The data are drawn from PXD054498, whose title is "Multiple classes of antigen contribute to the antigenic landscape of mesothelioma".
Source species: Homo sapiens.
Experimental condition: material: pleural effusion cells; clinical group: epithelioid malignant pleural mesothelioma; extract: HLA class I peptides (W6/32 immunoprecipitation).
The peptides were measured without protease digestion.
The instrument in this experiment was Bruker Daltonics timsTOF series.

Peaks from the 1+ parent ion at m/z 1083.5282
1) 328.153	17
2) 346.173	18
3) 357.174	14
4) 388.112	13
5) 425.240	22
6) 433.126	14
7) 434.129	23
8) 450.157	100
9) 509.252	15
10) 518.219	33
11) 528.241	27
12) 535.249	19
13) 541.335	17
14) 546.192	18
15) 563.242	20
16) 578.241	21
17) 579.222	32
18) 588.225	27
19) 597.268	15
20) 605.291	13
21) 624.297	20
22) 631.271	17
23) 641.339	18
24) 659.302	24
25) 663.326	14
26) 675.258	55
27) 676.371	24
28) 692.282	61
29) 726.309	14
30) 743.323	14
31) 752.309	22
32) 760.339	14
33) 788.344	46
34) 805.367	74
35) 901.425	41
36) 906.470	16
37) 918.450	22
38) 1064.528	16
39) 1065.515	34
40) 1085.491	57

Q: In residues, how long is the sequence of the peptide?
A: Residue count: 9.

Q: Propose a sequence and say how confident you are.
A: NYGDIELLF (confident, 99%)

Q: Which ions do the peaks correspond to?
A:
450.157,b4
563.242,b5 +I
692.282,b6 +E
805.367,b7 +L
918.450,b8 +L
675.258,b6-NH3
788.344,b7-NH3
901.425,b8-NH3
535.249,a5
1065.515,parent-H2O